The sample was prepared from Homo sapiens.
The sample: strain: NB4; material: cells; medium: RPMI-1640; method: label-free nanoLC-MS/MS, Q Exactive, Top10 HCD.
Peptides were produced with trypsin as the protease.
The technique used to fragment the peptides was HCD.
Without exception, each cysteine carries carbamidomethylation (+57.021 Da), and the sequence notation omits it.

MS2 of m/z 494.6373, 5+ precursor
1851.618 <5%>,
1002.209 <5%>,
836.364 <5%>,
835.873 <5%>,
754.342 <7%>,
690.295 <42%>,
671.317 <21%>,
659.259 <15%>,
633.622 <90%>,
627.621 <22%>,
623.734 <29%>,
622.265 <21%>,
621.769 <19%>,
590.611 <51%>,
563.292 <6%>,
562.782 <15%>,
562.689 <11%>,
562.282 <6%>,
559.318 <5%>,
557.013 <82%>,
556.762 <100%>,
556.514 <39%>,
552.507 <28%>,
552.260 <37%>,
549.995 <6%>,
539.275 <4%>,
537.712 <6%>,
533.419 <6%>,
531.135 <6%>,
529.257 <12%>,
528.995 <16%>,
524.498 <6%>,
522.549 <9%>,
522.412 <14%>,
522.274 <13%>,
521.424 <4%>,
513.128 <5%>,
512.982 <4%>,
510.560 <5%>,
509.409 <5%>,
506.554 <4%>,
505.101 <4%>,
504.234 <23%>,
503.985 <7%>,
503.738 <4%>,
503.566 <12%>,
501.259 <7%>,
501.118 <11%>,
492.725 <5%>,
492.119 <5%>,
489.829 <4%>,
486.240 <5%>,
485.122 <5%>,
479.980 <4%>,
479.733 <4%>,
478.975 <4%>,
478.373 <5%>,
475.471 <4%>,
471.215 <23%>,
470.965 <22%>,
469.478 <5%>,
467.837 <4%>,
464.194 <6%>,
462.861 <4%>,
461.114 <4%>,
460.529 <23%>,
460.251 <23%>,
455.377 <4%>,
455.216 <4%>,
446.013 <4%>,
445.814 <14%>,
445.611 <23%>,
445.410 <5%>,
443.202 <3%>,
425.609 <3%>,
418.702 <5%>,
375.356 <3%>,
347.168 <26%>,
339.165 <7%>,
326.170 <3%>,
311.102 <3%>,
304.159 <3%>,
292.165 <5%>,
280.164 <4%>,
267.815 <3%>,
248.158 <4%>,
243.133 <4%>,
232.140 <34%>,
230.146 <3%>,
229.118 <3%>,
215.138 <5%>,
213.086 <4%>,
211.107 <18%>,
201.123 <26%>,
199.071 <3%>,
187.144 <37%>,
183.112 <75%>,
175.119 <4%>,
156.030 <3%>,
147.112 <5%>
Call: EVQTIEVYKHEECSRPHN[Deamidated]GR
Confidence in the match: near certain, 99%
Alternative assignments: none in contention
Modified residues: deamidation on N18; Monoisotopic mass: 2468.1503 Da; Bonds covered: 12 of 19
What each peak is: y1 (175.119), a2 (201.123), b2-18 (211.107), b2 (229.118), y2 (232.140), b3-18 (339.165), y3 (347.168), y11^3 (460.529), y8^2 (492.725), y14^3 (590.611), y10^2 (621.769), y10^2+i (622.265), y15^3 (633.622), y16^3 (671.317), y11^2 (690.295), y12^2 (754.342), y13^2 (835.873)